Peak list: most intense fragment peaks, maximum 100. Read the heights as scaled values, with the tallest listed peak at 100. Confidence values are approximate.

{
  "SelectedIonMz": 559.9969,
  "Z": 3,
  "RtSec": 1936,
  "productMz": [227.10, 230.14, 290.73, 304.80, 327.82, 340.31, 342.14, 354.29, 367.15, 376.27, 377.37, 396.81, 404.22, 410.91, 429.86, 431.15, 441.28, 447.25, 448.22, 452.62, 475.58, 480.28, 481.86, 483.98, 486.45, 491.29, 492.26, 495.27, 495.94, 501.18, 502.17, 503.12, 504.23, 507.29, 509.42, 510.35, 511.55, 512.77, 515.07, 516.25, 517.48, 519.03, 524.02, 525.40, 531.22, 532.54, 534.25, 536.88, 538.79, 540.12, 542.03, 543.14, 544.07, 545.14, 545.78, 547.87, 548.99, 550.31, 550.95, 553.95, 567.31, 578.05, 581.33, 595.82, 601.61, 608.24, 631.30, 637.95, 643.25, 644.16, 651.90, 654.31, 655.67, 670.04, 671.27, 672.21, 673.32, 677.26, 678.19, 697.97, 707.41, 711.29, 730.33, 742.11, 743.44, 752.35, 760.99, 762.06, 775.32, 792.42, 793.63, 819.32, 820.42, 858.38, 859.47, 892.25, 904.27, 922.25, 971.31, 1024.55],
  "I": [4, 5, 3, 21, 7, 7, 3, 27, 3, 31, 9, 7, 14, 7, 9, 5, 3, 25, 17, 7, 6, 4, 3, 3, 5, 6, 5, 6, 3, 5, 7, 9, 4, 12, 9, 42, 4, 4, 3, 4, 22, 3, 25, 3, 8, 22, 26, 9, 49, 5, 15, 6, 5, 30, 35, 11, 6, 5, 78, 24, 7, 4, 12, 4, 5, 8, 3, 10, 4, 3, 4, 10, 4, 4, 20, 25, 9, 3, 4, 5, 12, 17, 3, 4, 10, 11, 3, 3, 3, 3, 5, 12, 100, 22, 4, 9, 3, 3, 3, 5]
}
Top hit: (tmt)-HLQVIFGHLAASR 99%
Mods: a TMT 6/10/11-plex tag on the N-terminus | Elemental formula: C74[13C]4H125N22[15N]O18 | Theoretical neutral mass: 1676.9677 Da | Precursor mass error: +0.7 ppm | Explained intensity: 29% | Precursor neutral mass: 1676.969 Da | Residues whose order the peaks leave open: A10-S12
Peak annotations: 404.22 (y4+), 654.31 (y6+), 711.29 (y7+), 858.38 (y8+), 429.86 (y8++), 367.15 (b1+), 480.28 (b2+), 608.24 (b3+), 304.80 (b3++), 707.41 (b4+), 354.29 (b4++), 820.42 (b5+), 1024.55 (b7+), 581.33 (b8++), 637.95 (b9++), 752.35 (b12++), 743.44 (b12-H2O++), 553.95 (parent-H2O+++), 859.47 (y8+ isotope)

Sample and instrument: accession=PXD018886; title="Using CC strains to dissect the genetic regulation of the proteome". organism=Mus musculus. Recorded for this sample: material: liver; strain: Collaborative Cross inbred strains (mixed); mixed: 10 Collaborative Cross mice of both sexes plus pooled reference channel. Proteins were proteolysed with trypsin. These are CID spectra acquired on Orbitrap Fusion Lumos. MS2 resolution: low (0.5 m/z tolerance).